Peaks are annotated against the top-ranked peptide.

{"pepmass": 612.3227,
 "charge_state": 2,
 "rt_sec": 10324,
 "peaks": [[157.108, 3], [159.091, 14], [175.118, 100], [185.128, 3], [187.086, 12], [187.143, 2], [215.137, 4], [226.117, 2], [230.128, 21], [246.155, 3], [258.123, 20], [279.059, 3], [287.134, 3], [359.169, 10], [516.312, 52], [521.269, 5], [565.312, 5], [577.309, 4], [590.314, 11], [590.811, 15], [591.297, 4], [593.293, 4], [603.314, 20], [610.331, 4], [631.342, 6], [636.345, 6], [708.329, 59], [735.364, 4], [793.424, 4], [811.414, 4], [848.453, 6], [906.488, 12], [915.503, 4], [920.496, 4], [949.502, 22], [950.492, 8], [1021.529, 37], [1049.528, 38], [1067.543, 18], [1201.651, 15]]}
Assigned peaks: 175.12 y1 +R, 516.31 y4 +IVE, 258.12 b2 +AW, 359.17 b3 +T, 708.33 b6 +LVD[+21.9819], 920.50 b8 +IV, 1049.53 b9 +E, 157.11 y1-H2O, 287.13 y2-NH3, 735.36 y6-NH3, 848.45 y7-NH3, 949.50 y8-NH3, 230.13 a2, 1021.53 a9, 603.31 precursor-H2O^2, 187.14 internal TL-CO, 215.14 internal TL, 159.09 imm(W)
Proposed peptide: AWTLVDIVER plus a sodium ion in place of a proton (+21.982 Da), site not determined
How sure: probable, 85%
Observed mass: 1222.631 Da

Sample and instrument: The sample derives from Pseudomonas aeruginosa PAO1. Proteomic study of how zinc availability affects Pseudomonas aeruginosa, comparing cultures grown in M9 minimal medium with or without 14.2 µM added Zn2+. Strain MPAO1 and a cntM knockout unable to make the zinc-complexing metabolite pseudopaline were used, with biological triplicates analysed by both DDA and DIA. Sample conditions: material: cells; medium: M9 minimal medium; time: 16 h (mid-log phase). The digestion used trypsin. The instrument in this experiment was Q Exactive.